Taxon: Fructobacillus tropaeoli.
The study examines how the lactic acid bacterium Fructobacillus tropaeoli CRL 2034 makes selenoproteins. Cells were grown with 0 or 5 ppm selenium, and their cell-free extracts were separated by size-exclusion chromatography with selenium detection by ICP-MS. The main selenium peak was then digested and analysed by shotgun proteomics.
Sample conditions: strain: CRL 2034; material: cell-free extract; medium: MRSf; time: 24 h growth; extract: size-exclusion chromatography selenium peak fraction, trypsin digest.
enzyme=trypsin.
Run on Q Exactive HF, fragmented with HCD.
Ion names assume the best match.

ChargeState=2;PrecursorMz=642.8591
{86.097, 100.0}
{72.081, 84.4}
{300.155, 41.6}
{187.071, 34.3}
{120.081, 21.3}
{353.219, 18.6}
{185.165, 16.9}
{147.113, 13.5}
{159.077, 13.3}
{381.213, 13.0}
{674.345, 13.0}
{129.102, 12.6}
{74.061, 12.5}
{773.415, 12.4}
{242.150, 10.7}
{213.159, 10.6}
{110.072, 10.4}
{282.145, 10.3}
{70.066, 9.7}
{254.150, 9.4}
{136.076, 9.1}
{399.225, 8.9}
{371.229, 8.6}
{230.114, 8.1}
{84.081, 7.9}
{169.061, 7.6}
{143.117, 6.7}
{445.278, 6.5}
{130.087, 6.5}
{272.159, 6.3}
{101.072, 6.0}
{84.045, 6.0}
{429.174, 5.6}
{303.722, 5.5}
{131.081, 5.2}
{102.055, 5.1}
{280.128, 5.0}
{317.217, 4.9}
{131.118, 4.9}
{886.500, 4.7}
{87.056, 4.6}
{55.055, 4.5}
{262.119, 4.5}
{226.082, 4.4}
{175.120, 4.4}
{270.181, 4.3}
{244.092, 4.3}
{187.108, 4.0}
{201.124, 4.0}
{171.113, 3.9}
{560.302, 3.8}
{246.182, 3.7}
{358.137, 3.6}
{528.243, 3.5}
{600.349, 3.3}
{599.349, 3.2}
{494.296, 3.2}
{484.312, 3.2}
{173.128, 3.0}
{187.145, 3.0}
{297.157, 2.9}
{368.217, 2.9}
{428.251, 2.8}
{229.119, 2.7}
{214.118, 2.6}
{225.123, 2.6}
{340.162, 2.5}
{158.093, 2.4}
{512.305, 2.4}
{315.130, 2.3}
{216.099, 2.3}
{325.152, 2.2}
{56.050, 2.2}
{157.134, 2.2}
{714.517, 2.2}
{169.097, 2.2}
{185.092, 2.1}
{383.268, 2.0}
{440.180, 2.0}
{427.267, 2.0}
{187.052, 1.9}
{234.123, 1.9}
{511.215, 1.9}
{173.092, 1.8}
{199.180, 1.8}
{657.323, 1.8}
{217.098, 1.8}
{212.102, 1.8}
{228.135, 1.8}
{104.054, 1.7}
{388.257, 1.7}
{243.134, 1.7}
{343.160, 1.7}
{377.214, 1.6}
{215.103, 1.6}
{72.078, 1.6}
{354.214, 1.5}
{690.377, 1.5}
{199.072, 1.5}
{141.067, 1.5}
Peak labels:
147.11  y1 +K
246.18  y2 +V
317.22  y3 +A
445.28  y4 +Q
560.30  y5 +D
674.35  y6 +N
773.42  y7 +V
886.50  y8 +L
187.07  b2 +EG
300.16  b3 +L
399.23  b4 +V
512.31  b5 +L
129.10  y1-H2O
130.09  y1-NH3
427.27  y4-H2O
428.25  y4-NH3
657.32  y6-NH3
169.06  b2-H2O
282.15  b3-H2O
381.21  b4-H2O
494.30  b5-H2O
102.06  a1
159.08  a2
272.16  a3
371.23  a4
484.31  a5
143.12  int GL-CO
171.11  int GL
185.17  int LV-CO
213.16  int LV
214.12  int VN
216.10  int DQ-CO
244.09  int DQ
270.18  int GLV
315.13  int DQA
358.14  int NDQ
383.27  int GLVL
429.17  int NDQA
72.08  imm(V)
84.05  imm(E-H2O)
84.08  imm(K-NH3)
86.10  imm(L/I)
87.06  imm(N)
101.07  imm(Q)
Possible identities:
- EGLVLVNDQAVK [99%]
PTMs: none; Elemental formula: C56H97N15O19; Mass error: -3.8 ppm; Explained intensity: 69%; Cleavages seen: 10 of 11; Precursor neutral mass: 1283.704 Da